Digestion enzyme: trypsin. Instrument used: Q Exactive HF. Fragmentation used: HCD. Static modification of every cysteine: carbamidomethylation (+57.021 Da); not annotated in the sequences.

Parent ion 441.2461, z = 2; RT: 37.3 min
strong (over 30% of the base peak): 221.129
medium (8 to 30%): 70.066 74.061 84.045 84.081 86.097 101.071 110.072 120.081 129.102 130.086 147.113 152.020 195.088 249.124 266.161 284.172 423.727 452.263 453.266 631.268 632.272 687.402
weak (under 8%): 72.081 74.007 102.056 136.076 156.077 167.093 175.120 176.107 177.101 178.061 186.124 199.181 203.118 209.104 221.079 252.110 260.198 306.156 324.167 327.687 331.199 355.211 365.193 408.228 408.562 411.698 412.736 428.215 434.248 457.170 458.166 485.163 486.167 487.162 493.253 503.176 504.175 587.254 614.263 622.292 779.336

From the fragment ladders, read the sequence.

The precursor at m/z 441.2461 with charge 2+ has a neutral mass of 880.478 Da.

Beginning at water plus a proton (19.018), read the y ions from the C-terminus:
y1 147.113: +128.095 = K
y2 260.198: +113.085 = L/I
y? 687.402: +427.204 = an unassigned stretch
The last y ion falls 194.08 short of MH+, which corresponds to maybe G + H; order not shown

b ladder (N-terminus first), start = proton (1.007):
b2 195.088: +194.081 = maybe G + H; order not shown
b3 252.110: +57.022 = G
b4 365.193: +113.083 = L/I
b5 493.253: +128.060 = Q
b6 622.292: +129.039 = E
Delta (MH+ - H2O - last b): 241.18 = maybe K + L/I; order not shown

So far the sequence reads (194.081 Da)GLQELK, with masses in place of the unread parts. L stands for leucine or isoleucine, which have the same mass.

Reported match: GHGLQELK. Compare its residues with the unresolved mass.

194.081: GH, 194.080 by calculation
Total: 880.477 Da calculated, 880.478 Da from the precursor.

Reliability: 0.99
Ions assigned:
immonium L/I	86.097
immonium H	110.072
y1-H2O	129.102
immonium K-NH3	84.081
y1	147.113
b2	195.088
immonium Q	101.071
immonium E-H2O	84.045
y1-NH3	130.086
y6	687.402
a2	167.093
y2	260.198
b6	622.292
immonium E	102.056
y7^2+	412.736
GLQE internal	428.215
b3	252.110
b4	365.193
b5	493.253